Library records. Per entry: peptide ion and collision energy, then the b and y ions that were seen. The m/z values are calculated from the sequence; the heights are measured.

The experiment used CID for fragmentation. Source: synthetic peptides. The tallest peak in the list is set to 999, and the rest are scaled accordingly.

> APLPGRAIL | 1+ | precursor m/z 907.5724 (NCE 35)
282.1812	33	b3
379.2340	16	b4
436.2554	65	b5
472.3242	65	y4
529.3456	16	y5
592.3566	704	b6
626.3984	999	y6
663.3937	377	b7
739.4825	328	y7
776.4777	753	b8
836.5353	115	y8

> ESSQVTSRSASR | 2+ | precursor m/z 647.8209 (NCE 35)
217.0819	44	b2
262.1510	44	y2
333.1881	44	y3
420.2201	209	y4
432.1725	55	b4
438.2145	11	b8^2
496.2676	66	y9^2
531.2409	66	b5
539.7836	176	y10^2
576.3212	88	y5
583.2996	999	y11^2
663.3533	22	y6
719.3206	22	b7
764.4009	77	y7
863.4694	55	y8
875.4218	88	b8
962.4537	44	b9
1033.4908	44	b10
1120.5229	121	b11

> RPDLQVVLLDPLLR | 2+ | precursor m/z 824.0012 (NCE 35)
254.1611	10	b2
369.1881	40	b3
482.2722	20	b4
498.3398	829	y4
709.3992	20	b6
1034.6357	20	b9
1149.6626	999	b10
1165.7303	10	y10
1278.8143	90	y11
1393.8413	40	y12
1472.8835	20	b13

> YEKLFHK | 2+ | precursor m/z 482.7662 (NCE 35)
147.1128	80	y1
284.1717	120	y2
293.1132	480	b2
336.7132	160	y5^2
401.2345	120	y6^2
409.7134	120	b6^2
421.2082	120	b3
431.2401	240	y3
534.2922	200	b4
544.3242	400	y4
672.4191	999	y5
681.3607	120	b5
801.4617	120	y6
818.4196	679	b6

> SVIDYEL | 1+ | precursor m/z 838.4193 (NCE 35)
415.2187	90	b4
424.2078	70	y3
539.2347	90	y4
578.2820	430	b5
652.3188	220	y5
707.3246	999	b6

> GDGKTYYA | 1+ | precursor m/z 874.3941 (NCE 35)
358.1721	20	b4
459.2198	90	b5
517.2293	20	y4
622.2831	430	b6
645.3243	20	y5
702.3457	330	y6
785.3464	999	b7
817.3727	20	y7

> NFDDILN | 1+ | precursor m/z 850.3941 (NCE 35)
262.1186	20	b2
359.2289	10	y3
377.1456	20	b3
474.2558	60	y4
492.1725	220	b4
589.2828	40	y5
605.2566	729	b5
718.3406	999	b6
736.3512	20	y6

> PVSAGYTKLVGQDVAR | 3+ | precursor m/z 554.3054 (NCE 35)
197.1284	30	b2
284.1605	10	b3
345.2245	20	y3
459.2582	20	b9^2
460.2514	10	y4
575.2824	10	b6
588.3100	10	y5
625.3486	30	y11^2
645.3315	90	y6
653.8593	60	y12^2
658.8459	20	b13^2
689.3779	40	y13^2
732.8939	999	y14^2
744.3999	40	y7
782.4281	40	y15^2
857.4839	20	y8

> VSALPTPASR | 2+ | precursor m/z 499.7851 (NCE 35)
187.1077	20	b2
258.1448	100	b3
314.6743	40	y6^2
371.2289	410	b4
406.7349	10	y8^2
430.2408	20	y4
450.2509	10	y9^2
468.2816	20	b5
531.2885	10	y5
569.3293	20	b6
628.3413	999	y6
741.4254	40	y7
812.4625	60	y8

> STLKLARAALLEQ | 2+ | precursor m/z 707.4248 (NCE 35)
276.1190	70	y2
302.1711	20	b3
385.7478	10	b7^2
389.2031	90	y3
421.2664	20	b8^2
430.2660	40	b4
436.2534	10	y8^2
456.7849	30	b9^2
502.2871	100	y4
513.3269	90	b10^2
543.3501	110	b5
556.8430	140	y10^2
569.8690	450	b11^2
573.3243	40	y5
613.3850	80	y11^2
614.3872	110	b6
634.3903	999	b12^2
644.3614	180	y6
663.9088	70	y12^2
770.4883	160	b7
800.4625	100	y7
841.5254	180	b8
871.4996	220	y8
912.5625	270	b9
984.5837	240	y9
1025.6466	350	b10
1112.6786	60	y10
1138.7307	410	b11
1267.7732	210	b12

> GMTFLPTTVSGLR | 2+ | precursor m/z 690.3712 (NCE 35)
290.1169	20	b3
345.2245	20	y3
432.2565	60	y4
437.1853	30	b4
531.3250	30	y5
550.2694	390	b5
596.3402	60	y11^2
632.3726	20	y6
647.3221	10	b6
661.8605	20	y12^2
733.4203	10	y7
830.4730	999	y8
849.4175	20	b8
943.5571	120	y9
948.4859	30	b9
1035.5179	20	b10
1090.6255	40	y10
1205.6234	10	b12